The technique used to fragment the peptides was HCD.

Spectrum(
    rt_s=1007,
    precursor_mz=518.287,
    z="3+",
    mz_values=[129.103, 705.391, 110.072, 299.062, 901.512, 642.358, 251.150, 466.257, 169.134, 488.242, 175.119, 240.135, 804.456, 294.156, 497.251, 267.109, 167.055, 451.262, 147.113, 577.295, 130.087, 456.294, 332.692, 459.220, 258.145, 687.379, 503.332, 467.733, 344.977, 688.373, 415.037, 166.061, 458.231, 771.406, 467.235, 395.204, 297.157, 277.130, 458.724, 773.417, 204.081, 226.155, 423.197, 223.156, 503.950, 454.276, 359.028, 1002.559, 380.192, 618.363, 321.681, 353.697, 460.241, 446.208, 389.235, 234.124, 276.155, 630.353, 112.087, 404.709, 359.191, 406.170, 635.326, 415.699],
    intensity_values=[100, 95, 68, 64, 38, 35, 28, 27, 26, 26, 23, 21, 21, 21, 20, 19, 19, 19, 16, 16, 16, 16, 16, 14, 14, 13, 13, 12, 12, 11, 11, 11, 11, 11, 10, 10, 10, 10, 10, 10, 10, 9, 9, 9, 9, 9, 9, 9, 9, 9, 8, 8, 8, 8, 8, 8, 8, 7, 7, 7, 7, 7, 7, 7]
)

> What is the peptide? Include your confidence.
(+43.01)-LHEKTPVSDRVTK (prob. 0.99)

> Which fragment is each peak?
129.103 [a1] | 705.391 [y6] | 110.072 [immonium H] | 901.512 [y8] | 466.257 [y12^3+] | 240.135 [internal EK-H2O] | 804.456 [y7] | 294.156 [b2] | 267.109 [internal HE] | 451.262 [y8^2+] | 147.113 [y1] | 130.087 [y1-NH3] | 258.145 [internal EK] | 687.379 [y6-H2O] | 503.332 [y4] | 688.373 [y6-NH3] | 395.204 [a3] | 423.197 [b3] | 1002.559 [y9] | 618.363 [y5] | 276.155 [b4^2+] | 630.353 [y11^2+] | 112.087 [immonium R-NH3] | 359.191 [internal EKT]